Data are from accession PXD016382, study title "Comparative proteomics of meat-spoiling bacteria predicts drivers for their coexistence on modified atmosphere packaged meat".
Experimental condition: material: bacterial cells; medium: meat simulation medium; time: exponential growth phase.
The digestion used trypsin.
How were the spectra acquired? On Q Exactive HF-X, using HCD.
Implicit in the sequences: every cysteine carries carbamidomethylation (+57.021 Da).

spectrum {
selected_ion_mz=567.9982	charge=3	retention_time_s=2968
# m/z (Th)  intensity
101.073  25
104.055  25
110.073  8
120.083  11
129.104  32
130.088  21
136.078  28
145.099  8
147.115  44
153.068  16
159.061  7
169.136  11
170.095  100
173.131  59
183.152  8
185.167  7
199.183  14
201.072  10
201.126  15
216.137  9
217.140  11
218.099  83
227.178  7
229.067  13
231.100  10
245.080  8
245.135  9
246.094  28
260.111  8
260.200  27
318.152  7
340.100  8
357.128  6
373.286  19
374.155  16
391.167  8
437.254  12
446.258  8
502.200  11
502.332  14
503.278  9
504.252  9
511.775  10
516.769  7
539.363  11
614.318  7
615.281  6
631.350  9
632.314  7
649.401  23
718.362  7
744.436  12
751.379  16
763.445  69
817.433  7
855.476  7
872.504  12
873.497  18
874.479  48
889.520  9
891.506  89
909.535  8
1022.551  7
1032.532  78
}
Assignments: y1 +K (147.115), y2 +I (260.200), y5 +QNE (631.350), y6 +I (744.436), y7 +Q (872.504), b2 +SK (216.137), b5 +LPI (539.363), y1-H2O (129.104), y1-NH3 (130.088), y5-NH3 (614.318), y7-NH3 (855.476), imm. Q (101.073), imm. Y (136.078)
Top candidate: SKLPIYQQIQNEIK - 90%
Mass error: +15.6 ppm | Explained intensity: 19% | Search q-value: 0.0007 | Residues the ladder does not order: S1-K2, L3-I5, Y6-Q7, Q10-E12